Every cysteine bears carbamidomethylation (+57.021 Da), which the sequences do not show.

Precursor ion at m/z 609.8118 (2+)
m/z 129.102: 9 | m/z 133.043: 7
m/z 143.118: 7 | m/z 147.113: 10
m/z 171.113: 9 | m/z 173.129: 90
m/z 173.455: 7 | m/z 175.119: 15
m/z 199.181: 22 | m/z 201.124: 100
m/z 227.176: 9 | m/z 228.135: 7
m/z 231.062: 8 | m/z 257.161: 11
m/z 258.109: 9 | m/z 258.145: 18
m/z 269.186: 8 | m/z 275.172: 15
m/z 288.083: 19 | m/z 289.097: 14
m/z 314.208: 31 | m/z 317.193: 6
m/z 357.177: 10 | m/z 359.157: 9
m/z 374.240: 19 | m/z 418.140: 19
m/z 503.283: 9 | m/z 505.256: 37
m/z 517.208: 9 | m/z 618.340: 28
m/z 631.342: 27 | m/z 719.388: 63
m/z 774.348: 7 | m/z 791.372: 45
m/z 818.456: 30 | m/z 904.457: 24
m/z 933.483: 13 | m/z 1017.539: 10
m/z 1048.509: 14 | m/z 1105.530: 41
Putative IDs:
1) IGN[Deamidated]DVTLGMAAR, 0.99
Mods: deamidation on N3
Error: +1.3 ppm
Matched intensity: 39%
Bond coverage: 9 of 11
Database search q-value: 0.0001
Organism: Fusobacterium nucleatum
Stretches of unproven order: G8-M9
Peak assignments:
143.12 a2
171.11 b2
175.12 y1
258.15 a3
288.08 internal-GN[Deamidated]D
314.21 internal-VTL
317.19 y3
505.26 y5
618.34 y6
719.39 y7
818.46 y8
933.48 y9
1048.51 y10
1105.53 y11

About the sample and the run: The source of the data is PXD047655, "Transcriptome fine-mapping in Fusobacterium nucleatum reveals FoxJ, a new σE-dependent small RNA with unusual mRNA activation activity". Source organism: Fusobacterium nucleatum subsp. nucleatum ATCC 23726. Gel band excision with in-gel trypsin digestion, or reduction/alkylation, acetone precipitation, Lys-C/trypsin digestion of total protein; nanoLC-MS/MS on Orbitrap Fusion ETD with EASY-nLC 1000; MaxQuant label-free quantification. Experimental condition: strain: ATCC 23726; material: cells; genome: NZ_CP028109.1. For digestion, trypsin was used. How were the spectra acquired? On Orbitrap Fusion, using HCD.